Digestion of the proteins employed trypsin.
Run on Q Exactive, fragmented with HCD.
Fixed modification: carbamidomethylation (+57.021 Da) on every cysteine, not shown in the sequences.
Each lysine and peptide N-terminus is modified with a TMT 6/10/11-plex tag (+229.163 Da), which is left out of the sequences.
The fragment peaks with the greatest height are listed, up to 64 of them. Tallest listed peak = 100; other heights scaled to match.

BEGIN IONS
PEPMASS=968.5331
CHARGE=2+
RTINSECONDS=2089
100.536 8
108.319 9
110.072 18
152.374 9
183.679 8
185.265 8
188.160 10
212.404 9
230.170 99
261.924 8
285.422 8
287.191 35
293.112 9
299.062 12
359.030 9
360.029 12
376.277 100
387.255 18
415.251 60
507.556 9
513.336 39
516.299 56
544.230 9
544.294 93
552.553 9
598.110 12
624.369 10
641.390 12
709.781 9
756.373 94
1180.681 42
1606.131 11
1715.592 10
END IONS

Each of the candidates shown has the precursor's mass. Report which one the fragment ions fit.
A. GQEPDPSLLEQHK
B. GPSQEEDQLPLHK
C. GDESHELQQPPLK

Pick A, GQEPDPSLLEQHK. The number of matched b and y ions is 8 for A, 3 for B and 2 for C.

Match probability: 99%
Annotated peaks: imm H = 110.07; cleaved tag = 230.17; b1+ = 287.19; y1+ = 376.28; a2+ = 387.26; b2+ = 415.25; y2+ = 513.34; a3+ = 516.30; b3+ = 544.29; y3-NH3+ = 624.37; y3+ = 641.39; b5+ = 756.37; y8+ = 1180.68